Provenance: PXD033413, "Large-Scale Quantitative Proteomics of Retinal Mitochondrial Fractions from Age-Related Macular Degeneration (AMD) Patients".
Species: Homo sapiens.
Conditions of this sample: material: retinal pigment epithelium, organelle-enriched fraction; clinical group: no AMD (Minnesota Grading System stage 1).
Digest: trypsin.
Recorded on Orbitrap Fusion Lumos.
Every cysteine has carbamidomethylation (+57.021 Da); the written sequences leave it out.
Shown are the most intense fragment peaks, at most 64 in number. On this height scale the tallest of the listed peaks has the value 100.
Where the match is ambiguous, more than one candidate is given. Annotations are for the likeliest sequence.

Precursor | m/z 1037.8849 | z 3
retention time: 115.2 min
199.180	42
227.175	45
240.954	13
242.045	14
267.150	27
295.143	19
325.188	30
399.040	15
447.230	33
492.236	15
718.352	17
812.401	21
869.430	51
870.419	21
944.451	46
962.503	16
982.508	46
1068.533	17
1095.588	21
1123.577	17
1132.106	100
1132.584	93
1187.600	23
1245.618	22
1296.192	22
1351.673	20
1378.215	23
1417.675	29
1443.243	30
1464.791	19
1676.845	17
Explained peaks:
mz,ion
447.230,y4
812.401,y7 +HLD
869.430,y8 +G
982.508,y9 +L
1095.588,y10 +L
1464.791,y13 +IQQ
1132.106,y20^2
1296.192,y23^2 +SIQ
1443.243,y25^2 +MY
962.503,y25^3
227.175,b2 +II
199.180,a2
Interpretation: IIMYSIQPQHSHLVIQQLLGHLDANSR
Confidence: 90%
Bond coverage: 9 of 26 | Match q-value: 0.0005 | Taxon: Homo sapiens | Residues the ladder does not order: M3-Y4, S5-Q7, P8-V14, I15-Q17, H21-D23, A24-R27